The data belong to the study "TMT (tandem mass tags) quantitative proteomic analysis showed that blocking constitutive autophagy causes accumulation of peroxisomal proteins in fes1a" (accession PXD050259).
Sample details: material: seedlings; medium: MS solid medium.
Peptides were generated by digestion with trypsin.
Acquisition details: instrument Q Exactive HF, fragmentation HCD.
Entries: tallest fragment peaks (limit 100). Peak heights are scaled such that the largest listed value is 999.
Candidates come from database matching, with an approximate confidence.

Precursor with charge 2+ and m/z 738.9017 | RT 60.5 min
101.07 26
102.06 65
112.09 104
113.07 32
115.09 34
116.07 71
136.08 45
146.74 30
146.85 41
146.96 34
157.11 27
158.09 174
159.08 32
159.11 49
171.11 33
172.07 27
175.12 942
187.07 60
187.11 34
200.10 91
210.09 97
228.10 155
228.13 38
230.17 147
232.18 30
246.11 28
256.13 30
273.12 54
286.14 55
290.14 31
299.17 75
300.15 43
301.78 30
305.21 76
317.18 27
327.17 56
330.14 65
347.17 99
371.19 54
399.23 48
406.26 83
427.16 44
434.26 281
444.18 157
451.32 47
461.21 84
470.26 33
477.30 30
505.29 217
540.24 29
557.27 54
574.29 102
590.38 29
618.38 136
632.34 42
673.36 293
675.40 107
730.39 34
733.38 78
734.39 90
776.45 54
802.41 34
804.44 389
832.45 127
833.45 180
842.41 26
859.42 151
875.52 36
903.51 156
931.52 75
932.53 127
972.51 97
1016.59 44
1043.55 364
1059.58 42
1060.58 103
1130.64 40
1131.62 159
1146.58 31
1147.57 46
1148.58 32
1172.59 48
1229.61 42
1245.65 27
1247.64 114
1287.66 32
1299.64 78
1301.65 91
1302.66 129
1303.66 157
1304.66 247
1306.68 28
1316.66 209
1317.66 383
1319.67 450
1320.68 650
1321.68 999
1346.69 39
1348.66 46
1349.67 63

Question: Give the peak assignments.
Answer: 175.12: y1 +R; 290.14: y2 +D; 347.17: y3 +G; 461.21: y4 +N; 574.29: y5 +L; 673.36: y6 +V; 802.41: y7 +E; 859.42: y8 +G; 972.51: y9 +L; 1043.55: y10 +A; 434.26: b1 +(tmtpro)-E; 505.29: b2 +A; 618.38: b3 +L; 675.40: b4 +G; 804.44: b5 +E; 903.51: b6 +V; 1016.59: b7 +L; 1130.64: b8 +N; 157.11: y1-H2O; 158.09: y1-NH3; 273.12: y2-NH3; 330.14: y3-NH3; 444.18: y4-NH3; 557.27: y5-NH3; 842.41: y8-NH3; 406.26: a1; 477.30: a2; 590.38: a3; 776.45: a5; 875.52: a6; 730.39: prec-NH3^2; 286.14: int GEV; 300.15: int LGE; 371.19: int ALGE; 399.23: int LGEV; 102.06: imm(E); 112.09: imm(R-NH3); 305.21: tag ion

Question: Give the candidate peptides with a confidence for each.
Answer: (tmtpro)-EALGEVLNGDR
How sure: almost certain

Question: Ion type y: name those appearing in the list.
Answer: y1, y2, y3, y4, y5, y6, y7, y8, y9 and y10.

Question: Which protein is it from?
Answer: Transmembrane 9 superfamily member 2 (TMN2, Q940S0), residues 72 to 82 (shared; other genes: 9).

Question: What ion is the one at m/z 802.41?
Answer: m/z 802.41, ion y7, the last 7 residues (EVLNGDR), charge 1+.

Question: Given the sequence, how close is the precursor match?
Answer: Theory gives m/z 738.9025; the error is then -1.1 ppm.